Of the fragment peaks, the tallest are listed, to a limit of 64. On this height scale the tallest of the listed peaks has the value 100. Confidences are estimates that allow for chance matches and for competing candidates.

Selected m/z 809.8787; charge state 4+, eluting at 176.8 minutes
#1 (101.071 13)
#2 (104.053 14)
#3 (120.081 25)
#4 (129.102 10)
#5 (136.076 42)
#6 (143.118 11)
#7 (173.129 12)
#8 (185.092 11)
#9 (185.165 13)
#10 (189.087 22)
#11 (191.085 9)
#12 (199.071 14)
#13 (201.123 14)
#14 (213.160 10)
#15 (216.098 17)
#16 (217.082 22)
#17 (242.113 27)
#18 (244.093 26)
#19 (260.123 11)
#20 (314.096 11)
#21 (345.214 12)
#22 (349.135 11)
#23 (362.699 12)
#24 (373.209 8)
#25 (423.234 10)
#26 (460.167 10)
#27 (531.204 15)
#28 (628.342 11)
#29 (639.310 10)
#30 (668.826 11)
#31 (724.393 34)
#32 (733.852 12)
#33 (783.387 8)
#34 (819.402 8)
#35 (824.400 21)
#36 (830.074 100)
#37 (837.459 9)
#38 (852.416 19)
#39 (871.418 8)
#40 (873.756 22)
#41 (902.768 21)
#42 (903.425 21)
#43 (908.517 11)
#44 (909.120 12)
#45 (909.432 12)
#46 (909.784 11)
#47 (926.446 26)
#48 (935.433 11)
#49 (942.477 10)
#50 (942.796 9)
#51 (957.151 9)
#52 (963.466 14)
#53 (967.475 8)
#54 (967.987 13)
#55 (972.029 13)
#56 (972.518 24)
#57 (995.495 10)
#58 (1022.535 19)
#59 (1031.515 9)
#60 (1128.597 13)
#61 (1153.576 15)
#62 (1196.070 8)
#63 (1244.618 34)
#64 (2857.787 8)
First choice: N[+0.9840]TDQASMPDNTAAQKVC[+57.0215]HLMGINVTDFTR
Probability: 0.80
Competing matches: NTDQ[+0.9840]ASMPDNTAAQKVC[+57.0215]HLMGINVTDFTR - 0.10
Protein match: Myosin-11 (MYH11, P35749)
Precursor neutral mass: 3235.486 Da
Annotated peaks (best match):
#1 (101.071 13) Q immonium
#2 (104.053 14) M immonium
#3 (120.081 25) F immonium
#4 (129.102 10) unknown
#5 (136.076 42) unknown
#6 (143.118 11) unknown
#7 (173.129 12) int VT-28
#8 (185.092 11) unknown
#9 (185.165 13) unknown
#10 (189.087 22) a2
#11 (191.085 9) unknown
#12 (199.071 14) b2-18
#13 (201.123 14) int VT
#14 (213.160 10) unknown
#15 (216.098 17) int NT
#16 (217.082 22) b2
#17 (242.113 27) unknown
#18 (244.093 26) int DQ
#19 (260.123 11) unknown
#20 (314.096 11) b3-18
#21 (345.214 12) unknown
#22 (349.135 11) unknown
#23 (362.699 12) unknown
#24 (373.209 8) unknown
#25 (423.234 10) y3
#26 (460.167 10) b4
#27 (531.204 15) b5
#28 (628.342 11) unknown
#29 (639.310 10) y5
#30 (668.826 11) unknown
#31 (724.393 34) unknown
#32 (733.852 12) unknown
#33 (783.387 8) unknown
#34 (819.402 8) unknown
#35 (824.400 21) unknown
#36 (830.074 100) y22(3+)
#37 (837.459 9) unknown
#38 (852.416 19) y7
#39 (871.418 8) unknown
#40 (873.756 22) y23(3+)
#41 (902.768 21) y24(3+)
#42 (903.425 21) unknown
#43 (908.517 11) unknown
#44 (909.120 12) unknown
#45 (909.432 12) unknown
#46 (909.784 11) unknown
#47 (926.446 26) y25(3+)
#48 (935.433 11) unknown
#49 (942.477 10) unknown
#50 (942.796 9) unknown
#51 (957.151 9) unknown
#52 (963.466 14) unknown
#53 (967.475 8) unknown
#54 (967.987 13) unknown
#55 (972.029 13) unknown
#56 (972.518 24) unknown
#57 (995.495 10) y17(2+)
#58 (1022.535 19) y9
#59 (1031.515 9) unknown
#60 (1128.597 13) unknown
#61 (1153.576 15) y10
#62 (1196.070 8) y21(2+)
#63 (1244.618 34) y22(2+)
#64 (2857.787 8) unknown

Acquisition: Taxonomy: Homo sapiens. Sample details: material: prostate tissue (FFPE radical prostatectomy); extract: whole cell protein extract, SAX fractionated; method: Super-SILAC spike-in reference, Q Exactive. The protein sample was treated with trypsin for digestion. Fragmentation was carried out by HCD.